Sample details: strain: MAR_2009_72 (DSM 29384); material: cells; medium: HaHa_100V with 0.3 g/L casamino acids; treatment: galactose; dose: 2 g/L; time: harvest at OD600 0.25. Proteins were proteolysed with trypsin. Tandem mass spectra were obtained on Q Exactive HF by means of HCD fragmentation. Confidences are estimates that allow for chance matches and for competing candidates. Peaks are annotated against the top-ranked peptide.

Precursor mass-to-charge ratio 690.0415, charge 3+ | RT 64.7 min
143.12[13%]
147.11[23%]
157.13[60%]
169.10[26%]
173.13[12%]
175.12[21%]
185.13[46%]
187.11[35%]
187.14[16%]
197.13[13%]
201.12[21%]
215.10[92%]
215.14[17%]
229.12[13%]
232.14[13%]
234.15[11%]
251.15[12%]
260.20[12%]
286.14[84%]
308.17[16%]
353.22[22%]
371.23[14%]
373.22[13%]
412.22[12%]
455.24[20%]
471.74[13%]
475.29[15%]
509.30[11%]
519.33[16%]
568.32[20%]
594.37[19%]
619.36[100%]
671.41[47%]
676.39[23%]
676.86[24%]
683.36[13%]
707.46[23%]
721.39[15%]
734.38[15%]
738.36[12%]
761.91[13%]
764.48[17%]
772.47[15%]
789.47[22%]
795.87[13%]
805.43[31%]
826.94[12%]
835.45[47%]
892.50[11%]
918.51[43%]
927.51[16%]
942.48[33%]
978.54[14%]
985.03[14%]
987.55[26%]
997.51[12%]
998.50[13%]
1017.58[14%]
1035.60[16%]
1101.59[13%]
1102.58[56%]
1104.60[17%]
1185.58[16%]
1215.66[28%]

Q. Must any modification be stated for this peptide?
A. Yes. To be listed: deamidation on N10.

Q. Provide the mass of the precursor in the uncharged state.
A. By the relation M = (m/z − 1.00728) × 3, M is 2067.103 Da.

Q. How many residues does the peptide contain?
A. The peptide is 19 residues long.

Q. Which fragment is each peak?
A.
147.11,y1
187.11,a2
215.10,b2
260.20,y2
286.14,b3
308.17,int(GLH)
412.22,int(TPVN)
455.24,int(FGLH)
475.29,y4
671.41,y6
676.86,y12++
761.91,y14++
826.94,y15-NH3++
835.45,y15++
927.51,y17++
987.55,y9
1102.58,y10
1215.66,y11

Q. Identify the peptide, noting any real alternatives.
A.
  VDAIFGLHIN(+0.98)SQTPVNTIK	0.98

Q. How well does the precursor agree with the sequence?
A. Error in ppm: +1.3 (calculated m/z 690.0406).

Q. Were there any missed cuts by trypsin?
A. Zero missed sites.